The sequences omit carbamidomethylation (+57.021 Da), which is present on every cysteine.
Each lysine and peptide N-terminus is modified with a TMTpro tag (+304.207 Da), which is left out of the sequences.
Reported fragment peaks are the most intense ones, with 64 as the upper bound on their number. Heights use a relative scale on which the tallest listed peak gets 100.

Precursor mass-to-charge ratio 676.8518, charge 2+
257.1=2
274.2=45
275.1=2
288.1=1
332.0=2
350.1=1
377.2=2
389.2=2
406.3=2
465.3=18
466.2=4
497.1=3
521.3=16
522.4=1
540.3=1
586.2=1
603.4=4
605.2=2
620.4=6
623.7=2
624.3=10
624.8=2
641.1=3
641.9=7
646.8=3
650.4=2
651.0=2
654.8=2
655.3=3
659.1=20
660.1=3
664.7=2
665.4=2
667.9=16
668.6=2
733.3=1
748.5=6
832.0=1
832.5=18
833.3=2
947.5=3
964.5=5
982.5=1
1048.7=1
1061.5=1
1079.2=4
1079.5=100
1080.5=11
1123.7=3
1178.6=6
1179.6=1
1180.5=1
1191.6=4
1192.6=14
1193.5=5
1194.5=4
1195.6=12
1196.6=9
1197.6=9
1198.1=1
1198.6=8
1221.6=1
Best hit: TDVQSEDVR (firm)
Molecular formula: C49[13C]7H94N14[15N]2O22
Calculated mass: 1351.6904 Da
Intensity explained: 61%
Backbone bonds with an ion: 6 of 8
Protein match: Mg-protoporphyrin IX chelatase (KY5_1769, A0A291Q5L9)
Taxon: Streptomyces formicae
Precursor neutral mass: 1351.689 Da
Residues whose order the peaks leave open: T1-D2, S5-E6
Fragment assignments:
257.1=2 <unassigned>
274.2=45 <y(2)>
275.1=2 <unassigned>
288.1=1 <unassigned>
332.0=2 <unassigned>
350.1=1 <unassigned>
377.2=2 <unassigned>
389.2=2 <y(3)>
406.3=2 <unassigned>
465.3=18 <y(8)-H2O++>
466.2=4 <unassigned>
497.1=3 <unassigned>
521.3=16 <b(2)>
522.4=1 <b(2) iso1>
540.3=1 <unassigned>
586.2=1 <unassigned>
603.4=4 <b(3)-NH3>
605.2=2 <y(5)>
620.4=6 <b(3)>
623.7=2 <unassigned>
624.3=10 <unassigned>
624.8=2 <unassigned>
641.1=3 <unassigned>
641.9=7 <unassigned>
646.8=3 <unassigned>
650.4=2 <unassigned>
651.0=2 <unassigned>
654.8=2 <unassigned>
655.3=3 <unassigned>
659.1=20 <unassigned>
660.1=3 <unassigned>
664.7=2 <unassigned>
665.4=2 <unassigned>
667.9=16 <precursor-H2O++>
668.6=2 <unassigned>
733.3=1 <unassigned>
748.5=6 <b(4)>
832.0=1 <unassigned>
832.5=18 <y(7)>
833.3=2 <y(7) iso1>
947.5=3 <unassigned>
964.5=5 <b(6)>
982.5=1 <unassigned>
1048.7=1 <unassigned>
1061.5=1 <unassigned>
1079.2=4 <unassigned>
1079.5=100 <b(7)>
1080.5=11 <b(7) iso1>
1123.7=3 <unassigned>
1178.6=6 <b(8)>
1179.6=1 <b(8) iso1>
1180.5=1 <unassigned>
1191.6=4 <unassigned>
1192.6=14 <unassigned>
1193.5=5 <unassigned>
1194.5=4 <unassigned>
1195.6=12 <unassigned>
1196.6=9 <unassigned>
1197.6=9 <unassigned>
1198.1=1 <unassigned>
1198.6=8 <unassigned>
1221.6=1 <unassigned>

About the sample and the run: The specimen is from Streptomyces formicae. Recorded for this sample: material: whole-cell biomass; medium: SFM agar; time: 5 days growth. Cleavage enzyme: trypsin. Tandem mass spectra were obtained on Orbitrap Eclipse by means of CID fragmentation. MS2 resolution: low (0.5 m/z tolerance).